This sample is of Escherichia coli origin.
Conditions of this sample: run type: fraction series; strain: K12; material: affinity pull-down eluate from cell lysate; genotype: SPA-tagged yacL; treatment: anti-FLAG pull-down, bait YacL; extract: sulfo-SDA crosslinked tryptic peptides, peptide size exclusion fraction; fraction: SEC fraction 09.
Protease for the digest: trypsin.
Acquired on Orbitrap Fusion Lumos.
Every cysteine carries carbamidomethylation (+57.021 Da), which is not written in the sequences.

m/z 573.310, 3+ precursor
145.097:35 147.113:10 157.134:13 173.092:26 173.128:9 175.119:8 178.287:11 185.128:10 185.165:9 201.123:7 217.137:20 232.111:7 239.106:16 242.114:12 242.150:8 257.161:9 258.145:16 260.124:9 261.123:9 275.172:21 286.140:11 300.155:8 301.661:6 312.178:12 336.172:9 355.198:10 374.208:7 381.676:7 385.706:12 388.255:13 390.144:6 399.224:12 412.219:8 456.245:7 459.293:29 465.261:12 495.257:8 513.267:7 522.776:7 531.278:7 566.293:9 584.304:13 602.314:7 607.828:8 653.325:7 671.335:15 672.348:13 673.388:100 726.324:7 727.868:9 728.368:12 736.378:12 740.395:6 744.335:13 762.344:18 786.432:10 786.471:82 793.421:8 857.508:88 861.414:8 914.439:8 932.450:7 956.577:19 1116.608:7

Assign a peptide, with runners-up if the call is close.
TASITGACVALVDALQK
How sure: very high

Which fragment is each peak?
- a(2), 145.097
- y(1), 147.113
- int AL-CO, 157.134
- b(2), 173.092
- int SI-CO, 173.128
- int AL, 185.128
- int SI, 201.123
- b(3)-H2O, 242.114
- int LQ, 242.150
- y(2)-H2O, 257.161
- y(2)-NH3, 258.145
- b(3), 260.124
- y(2), 275.172
- int VDA, 286.140
- int DAL, 300.155
- b(4)-H2O, 355.198
- y(3), 388.255
- int TGAC, 390.144
- int ALVD, 399.224
- b(5)-H2O, 456.245
- y(4), 459.293
- b(6)-H2O, 513.267
- b(6), 531.278
- b(7)-H2O, 584.304
- b(7), 602.314
- y(6), 673.388
- b(8)-H2O, 744.335
- b(8), 762.344
- y(7), 786.471
- y(8), 857.508
- b(9), 861.414
- b(10)-H2O, 914.439
- b(10), 932.450
- y(9), 956.577
- y(10), 1116.608

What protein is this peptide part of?
Truncated inactive ribonuclease PH (rph, P0CG19), residues 127 to 143.